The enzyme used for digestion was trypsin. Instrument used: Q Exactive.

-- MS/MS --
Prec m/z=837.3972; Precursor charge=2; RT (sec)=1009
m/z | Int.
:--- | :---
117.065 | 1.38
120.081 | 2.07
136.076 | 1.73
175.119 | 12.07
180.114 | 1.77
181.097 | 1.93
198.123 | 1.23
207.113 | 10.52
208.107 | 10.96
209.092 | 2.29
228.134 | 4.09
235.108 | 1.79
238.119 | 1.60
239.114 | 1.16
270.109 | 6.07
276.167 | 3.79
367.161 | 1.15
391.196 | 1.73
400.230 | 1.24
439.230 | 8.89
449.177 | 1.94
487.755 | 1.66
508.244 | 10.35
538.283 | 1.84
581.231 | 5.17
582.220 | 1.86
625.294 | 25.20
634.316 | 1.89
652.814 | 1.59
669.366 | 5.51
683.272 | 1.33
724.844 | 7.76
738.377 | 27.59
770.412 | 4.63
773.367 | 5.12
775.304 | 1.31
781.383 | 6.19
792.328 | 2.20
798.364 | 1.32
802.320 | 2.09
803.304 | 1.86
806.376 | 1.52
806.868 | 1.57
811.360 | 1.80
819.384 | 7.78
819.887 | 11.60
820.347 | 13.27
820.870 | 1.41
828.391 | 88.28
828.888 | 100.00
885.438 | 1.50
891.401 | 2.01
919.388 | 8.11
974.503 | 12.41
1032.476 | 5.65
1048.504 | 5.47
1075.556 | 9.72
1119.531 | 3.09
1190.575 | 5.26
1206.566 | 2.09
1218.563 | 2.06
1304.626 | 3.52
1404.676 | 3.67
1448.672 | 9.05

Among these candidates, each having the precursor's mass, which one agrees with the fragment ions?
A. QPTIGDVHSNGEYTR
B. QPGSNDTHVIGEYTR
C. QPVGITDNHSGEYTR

B - QPGSNDTHVIGEYTR. Matched b and y ions per candidate: 7 for A, 15 for B and 7 for C.

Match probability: 0.99
Assignments:
136.076	imm(Y)
175.119	y1
198.123	a2
208.107	b2-H2O
209.092	b2-NH3
239.114	int(TH)
276.167	y2
439.230	y3
487.755	y8^2
538.283	y9^2
581.231	b6-H2O
582.220	b6-NH3
625.294	y5
652.814	y11^2
724.844	y13^2
738.377	y6
773.367	y14^2
828.391	parent-H2O^2
828.888	parent-NH3^2
919.388	b9-NH3
974.503	y8
1032.476	b10-NH3
1075.556	y9
1190.575	y10
1304.626	y11
1448.672	y13